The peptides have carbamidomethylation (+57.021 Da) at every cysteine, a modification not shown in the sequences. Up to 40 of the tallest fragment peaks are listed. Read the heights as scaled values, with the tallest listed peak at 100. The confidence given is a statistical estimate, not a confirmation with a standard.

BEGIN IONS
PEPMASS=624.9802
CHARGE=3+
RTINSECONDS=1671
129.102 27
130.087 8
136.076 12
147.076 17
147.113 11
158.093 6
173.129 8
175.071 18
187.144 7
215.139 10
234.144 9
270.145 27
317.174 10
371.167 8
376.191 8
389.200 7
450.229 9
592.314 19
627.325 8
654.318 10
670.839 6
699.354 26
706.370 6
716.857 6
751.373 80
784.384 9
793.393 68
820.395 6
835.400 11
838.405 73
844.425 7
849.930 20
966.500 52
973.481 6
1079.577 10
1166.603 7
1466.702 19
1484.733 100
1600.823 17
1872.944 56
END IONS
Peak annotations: 450.229 (y4) | 654.318 (y6 +GF) | 751.373 (y7 +P) | 376.191 (y7^2) | 838.405 (y8 +S) | 966.500 (y9 +K) | 1079.577 (y10 +I) | 1166.603 (y11 +S) | 627.325 (y12^2 +S) | 670.839 (y13^2 +S) | 699.354 (y14^2 +G) | 1484.733 (y15 +S) | 793.393 (y16^2 +T) | 175.071 (b2 +SS) | 389.200 (b4 +LT) | 158.093 (y1-NH3) | 820.395 (y8-H2O) | 1466.702 (y15-H2O) | 784.384 (y16-H2O^2) | 270.145 (b3-H2O) | 147.076 (a2) | 187.144 (LT-CO internal) | 215.139 (LT internal)
What it could be:
  SSLTSGSSSIKSPGFSTSR (prob. 99%)
Mods: none
Elemental formula: C77H129N23O31
Precursor error: -2.0 ppm
Explained intensity: 71%
Protein: Uncharacterized protein (SMACR_03939, A0A8S9A350)
Species: Sordaria macrospora
Measured neutral mass: 1871.919 Da
Order taken from the database: G14-F15, S16-R19

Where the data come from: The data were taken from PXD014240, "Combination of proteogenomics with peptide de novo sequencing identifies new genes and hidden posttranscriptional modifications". Origin (species): Sordaria macrospora. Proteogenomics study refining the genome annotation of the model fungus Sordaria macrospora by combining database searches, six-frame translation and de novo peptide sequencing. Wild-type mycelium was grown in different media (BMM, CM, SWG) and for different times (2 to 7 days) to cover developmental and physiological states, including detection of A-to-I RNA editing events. Conditions of this sample: strain: R19027 (wild type); genotype: wild type; genome: PRJNA391581; material: mycelium; time: 7 days; medium: BMM liquid medium; method: trypsin digestion, pH 8. Digest: trypsin.